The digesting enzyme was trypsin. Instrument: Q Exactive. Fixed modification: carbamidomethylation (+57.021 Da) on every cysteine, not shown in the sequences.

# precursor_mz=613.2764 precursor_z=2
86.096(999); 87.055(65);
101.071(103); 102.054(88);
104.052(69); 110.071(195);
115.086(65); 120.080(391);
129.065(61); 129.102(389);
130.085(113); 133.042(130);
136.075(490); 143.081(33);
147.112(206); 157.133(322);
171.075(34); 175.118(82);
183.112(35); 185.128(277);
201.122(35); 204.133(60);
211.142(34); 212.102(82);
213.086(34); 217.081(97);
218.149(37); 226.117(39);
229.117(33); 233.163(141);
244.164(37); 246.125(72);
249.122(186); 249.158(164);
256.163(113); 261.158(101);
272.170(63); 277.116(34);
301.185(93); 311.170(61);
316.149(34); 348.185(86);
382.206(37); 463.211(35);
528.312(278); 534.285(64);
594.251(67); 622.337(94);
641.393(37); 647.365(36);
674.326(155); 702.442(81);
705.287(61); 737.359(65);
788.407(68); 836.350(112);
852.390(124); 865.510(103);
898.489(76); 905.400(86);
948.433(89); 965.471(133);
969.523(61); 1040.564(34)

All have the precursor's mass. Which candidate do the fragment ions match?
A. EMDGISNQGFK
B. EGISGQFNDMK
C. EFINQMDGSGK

The peptide is EFINQMDGSGK (C). Matching b and y ions: 2 for A, 1 for B and 7 for C.

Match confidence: confident
Explained peaks: y1 +K (147.112) | y2 +G (204.133) | y4 +GS (348.185) | y5 +D (463.211) | y6 +M (594.251) | y8 +NQ (836.350) | b2 +EF (277.116) | y1-H2O (129.102) | y1-NH3 (130.085) | y7-NH3 (705.287) | a1 (102.054) | a2 (249.122) | immonium L/I (86.096) | immonium N (87.055) | immonium Q (101.071) | immonium M (104.052) | immonium F (120.080)
Probable second peptide in the scan: ALAAEQLPNVAK/2 at m/z 612.85, with b2 (185.128) | y2 (218.149) | b3 (256.163) | y5 (528.312) | y6 (641.393) | y8 (898.489) | y9 (969.523) | y10 (1040.564)